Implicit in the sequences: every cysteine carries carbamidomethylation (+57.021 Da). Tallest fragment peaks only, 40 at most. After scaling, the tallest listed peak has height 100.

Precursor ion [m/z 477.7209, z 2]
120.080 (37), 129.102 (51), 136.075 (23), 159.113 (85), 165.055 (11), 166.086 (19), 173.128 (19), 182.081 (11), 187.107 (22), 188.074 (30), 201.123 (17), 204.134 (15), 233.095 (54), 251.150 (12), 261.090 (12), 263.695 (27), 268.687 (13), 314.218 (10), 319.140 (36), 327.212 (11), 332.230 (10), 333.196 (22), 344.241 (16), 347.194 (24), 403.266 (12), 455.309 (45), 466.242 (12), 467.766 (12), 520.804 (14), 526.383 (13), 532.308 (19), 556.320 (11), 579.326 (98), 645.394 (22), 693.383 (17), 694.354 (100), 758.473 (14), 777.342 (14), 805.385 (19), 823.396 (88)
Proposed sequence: MEDLRQY
P(correct): 99%
Modifications: none
Monoisotopic mass: 953.4277 Da
Precursor mass error: -0.4 ppm
Share of listed intensity explained: 38%
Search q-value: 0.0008
Organism: Homo sapiens
Measured neutral mass: 953.427 Da
Order not fixed by the main ion series: R5-Q6
Assignments: 694.354 y5 | 579.326 y4 | 823.396 y6 | 233.095 a2 | 136.075 Y immonium | 805.385 y6-H2O | 261.090 b2 | 466.242 y3 | 182.081 y1

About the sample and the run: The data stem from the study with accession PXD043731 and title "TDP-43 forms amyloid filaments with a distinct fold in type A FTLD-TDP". Species: Homo sapiens. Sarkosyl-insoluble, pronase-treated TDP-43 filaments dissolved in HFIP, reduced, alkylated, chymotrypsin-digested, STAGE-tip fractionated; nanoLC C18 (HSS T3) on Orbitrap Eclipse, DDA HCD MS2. Proteolysis: chymotrypsin. Which instrument and fragmentation? Orbitrap Eclipse and HCD.